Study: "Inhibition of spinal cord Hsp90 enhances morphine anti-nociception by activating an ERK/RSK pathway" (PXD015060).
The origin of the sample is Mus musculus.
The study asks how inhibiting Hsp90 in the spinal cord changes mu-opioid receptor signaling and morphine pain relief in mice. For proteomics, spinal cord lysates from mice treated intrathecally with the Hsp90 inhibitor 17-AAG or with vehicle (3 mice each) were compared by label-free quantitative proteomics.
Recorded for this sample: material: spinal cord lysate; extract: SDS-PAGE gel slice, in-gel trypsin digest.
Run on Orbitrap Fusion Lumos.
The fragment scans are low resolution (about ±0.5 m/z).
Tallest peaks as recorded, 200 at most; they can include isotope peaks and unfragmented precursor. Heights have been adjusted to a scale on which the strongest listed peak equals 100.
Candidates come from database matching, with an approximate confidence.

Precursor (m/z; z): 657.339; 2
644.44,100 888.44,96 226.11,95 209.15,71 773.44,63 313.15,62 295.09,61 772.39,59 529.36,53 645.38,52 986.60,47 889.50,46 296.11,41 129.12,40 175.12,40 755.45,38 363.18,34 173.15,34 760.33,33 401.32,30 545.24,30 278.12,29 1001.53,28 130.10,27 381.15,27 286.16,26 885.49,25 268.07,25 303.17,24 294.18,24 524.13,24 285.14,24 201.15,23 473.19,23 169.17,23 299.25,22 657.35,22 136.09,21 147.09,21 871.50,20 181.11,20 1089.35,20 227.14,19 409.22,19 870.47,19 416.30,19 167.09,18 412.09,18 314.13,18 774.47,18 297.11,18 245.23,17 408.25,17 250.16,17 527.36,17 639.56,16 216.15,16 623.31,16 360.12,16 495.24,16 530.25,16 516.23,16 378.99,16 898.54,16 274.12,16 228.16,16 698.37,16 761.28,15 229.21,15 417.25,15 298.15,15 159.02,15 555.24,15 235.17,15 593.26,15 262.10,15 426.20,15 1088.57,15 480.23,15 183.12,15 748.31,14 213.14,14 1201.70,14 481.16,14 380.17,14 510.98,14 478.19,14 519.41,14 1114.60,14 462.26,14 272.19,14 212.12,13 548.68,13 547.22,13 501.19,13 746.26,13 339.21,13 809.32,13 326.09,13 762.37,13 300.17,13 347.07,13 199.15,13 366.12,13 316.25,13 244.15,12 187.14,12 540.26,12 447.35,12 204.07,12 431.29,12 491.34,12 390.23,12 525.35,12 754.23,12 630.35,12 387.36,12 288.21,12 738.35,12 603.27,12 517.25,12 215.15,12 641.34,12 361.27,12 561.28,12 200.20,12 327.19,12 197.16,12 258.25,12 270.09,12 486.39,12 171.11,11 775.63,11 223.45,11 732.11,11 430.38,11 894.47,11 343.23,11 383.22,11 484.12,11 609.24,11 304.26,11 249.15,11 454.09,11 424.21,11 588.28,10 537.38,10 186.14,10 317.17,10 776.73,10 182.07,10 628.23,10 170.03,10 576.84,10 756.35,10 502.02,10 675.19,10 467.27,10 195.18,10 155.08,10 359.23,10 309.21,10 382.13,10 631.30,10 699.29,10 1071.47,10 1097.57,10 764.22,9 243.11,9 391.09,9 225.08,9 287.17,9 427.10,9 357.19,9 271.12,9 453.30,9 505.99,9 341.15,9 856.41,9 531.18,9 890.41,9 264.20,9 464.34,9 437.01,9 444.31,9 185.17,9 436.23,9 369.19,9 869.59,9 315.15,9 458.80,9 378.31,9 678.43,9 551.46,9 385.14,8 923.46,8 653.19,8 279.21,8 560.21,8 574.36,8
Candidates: {"[Ammonia-loss]-QNSLDEDLIRK": "almost certain, 99%"}
Mods: ammonia loss on the N-terminus
Molecular formula: C55H92N16O21
Cleavages seen: 9 of 10
Source protein: Ubiquitin-like modifier-activating enzyme 1 (Uba1, Q02053)
Taxon: Mus musculus
Observed mass: 1312.663 Da
Residues the ladder does not order: Q1-N2
Assigned peaks: 147.09 = y1; 303.17 = y2; 416.30 = y3; 529.36 = y4; 644.44 = y5; 773.44 = y6; 888.44 = y7; 1001.53 = y8; 1088.57 = y9; 545.24 = y9^2; 226.11 = b2; 313.15 = b3; 426.20 = b4; 129.12 = y1-H2O; 295.09 = b3-H2O; 653.19 = b6-NH3; 285.14 = a3; 530.25 = y4 13C; 645.38 = y5 13C; 774.47 = y6 13C; 889.50 = y7 13C